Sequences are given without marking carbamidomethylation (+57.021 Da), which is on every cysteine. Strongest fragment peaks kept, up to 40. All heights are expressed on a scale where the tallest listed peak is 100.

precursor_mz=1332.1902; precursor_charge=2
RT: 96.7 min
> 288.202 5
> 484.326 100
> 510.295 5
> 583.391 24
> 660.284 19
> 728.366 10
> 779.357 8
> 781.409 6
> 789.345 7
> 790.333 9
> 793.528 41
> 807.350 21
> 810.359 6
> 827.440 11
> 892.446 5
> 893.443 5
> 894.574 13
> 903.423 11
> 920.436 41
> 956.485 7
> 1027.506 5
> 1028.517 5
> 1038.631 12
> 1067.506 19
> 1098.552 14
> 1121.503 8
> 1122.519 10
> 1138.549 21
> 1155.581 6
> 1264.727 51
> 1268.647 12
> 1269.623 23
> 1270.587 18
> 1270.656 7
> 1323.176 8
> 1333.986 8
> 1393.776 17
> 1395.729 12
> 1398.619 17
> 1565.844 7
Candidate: unidentified
Measured neutral mass: 2662.366 Da

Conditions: The sample was obtained from Adineta vaga. Sample details: material: whole animal soluble protein extract. Protease: trypsin. Note that the instrument was timsTOF Pro.